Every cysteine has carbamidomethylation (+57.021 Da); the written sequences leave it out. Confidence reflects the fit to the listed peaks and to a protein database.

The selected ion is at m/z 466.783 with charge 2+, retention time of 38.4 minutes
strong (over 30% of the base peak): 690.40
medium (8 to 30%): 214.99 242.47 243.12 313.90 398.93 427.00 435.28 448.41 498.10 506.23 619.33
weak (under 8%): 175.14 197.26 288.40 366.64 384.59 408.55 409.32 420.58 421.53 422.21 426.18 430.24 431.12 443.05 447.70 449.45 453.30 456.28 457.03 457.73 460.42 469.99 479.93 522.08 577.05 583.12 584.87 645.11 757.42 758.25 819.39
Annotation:
175.14: y1 +R
435.28: y3 +FI
506.23: y4 +A
619.33: y5 +L
690.40: y6 +A
819.39: y7 +E
243.12: b2 +IE
313.90: b3 +A
427.00: b4 +L
498.10: b5 +A
645.11: b6 +F
758.25: b7 +I
214.99: a2
457.73: precursor-H2O++
Likeliest peptide: IEALAFIR, probability 99%
Molecular formula: C44H73N11O11
Monoisotopic mass: 931.5491 Da
Matched intensity: 78%
Protein: DNA helicase-2/ATP-dependent DNA helicase PcrA (C8U37_11446, A0A2T5IHK1)
Protein positions: 439-446
Organism: Trichococcus patagoniensis
Order not shown by the fragments: none

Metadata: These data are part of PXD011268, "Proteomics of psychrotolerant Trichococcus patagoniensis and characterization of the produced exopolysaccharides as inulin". Source organism: Trichococcus patagoniensis. Conditions of this sample: strain: DSM 18806T; material: cells; treatment: growth at 30 °C; extract: French press lysate, in-gel tryptic digest; fraction: gel slice a. Digestion protease: trypsin. The instrument was LTQ Orbitrap, and the fragmentation method was CID. Expect fragment mass errors of up to 0.5 m/z.